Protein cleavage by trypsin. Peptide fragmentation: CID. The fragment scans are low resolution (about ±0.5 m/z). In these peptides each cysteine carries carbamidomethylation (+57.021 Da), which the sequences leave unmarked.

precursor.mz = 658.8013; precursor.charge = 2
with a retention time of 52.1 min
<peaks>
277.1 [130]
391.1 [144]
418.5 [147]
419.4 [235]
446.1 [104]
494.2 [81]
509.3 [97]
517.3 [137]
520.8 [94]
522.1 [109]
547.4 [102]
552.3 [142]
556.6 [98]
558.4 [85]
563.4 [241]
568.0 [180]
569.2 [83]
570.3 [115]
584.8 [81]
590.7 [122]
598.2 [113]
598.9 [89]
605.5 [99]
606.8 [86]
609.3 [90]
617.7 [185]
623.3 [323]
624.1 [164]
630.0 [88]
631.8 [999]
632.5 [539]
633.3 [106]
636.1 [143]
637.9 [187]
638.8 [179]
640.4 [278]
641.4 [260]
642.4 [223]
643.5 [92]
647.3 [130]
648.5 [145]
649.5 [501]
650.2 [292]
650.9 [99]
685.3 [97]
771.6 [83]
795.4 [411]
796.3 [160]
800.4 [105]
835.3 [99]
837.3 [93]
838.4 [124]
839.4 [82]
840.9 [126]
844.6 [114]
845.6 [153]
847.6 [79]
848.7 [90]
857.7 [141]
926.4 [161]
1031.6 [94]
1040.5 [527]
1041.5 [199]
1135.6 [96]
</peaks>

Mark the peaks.
517.3: y4, 795.4: y6, 926.4: y7, 1040.5: y8, 520.8: y8 2+, 277.1: b2, 391.1: b3, 522.1: b4, 685.3: b5, 800.4: b6, 494.2: a4, 649.5: precursor-H2O 2+, 796.3: y6 isotope

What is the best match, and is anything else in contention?
FENMYDQLTR 0.99

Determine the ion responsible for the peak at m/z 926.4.
The ion y7 accounts for m/z 926.4: the last 7 residues (MYDQLTR), charge 1+.

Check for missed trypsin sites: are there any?
It has none.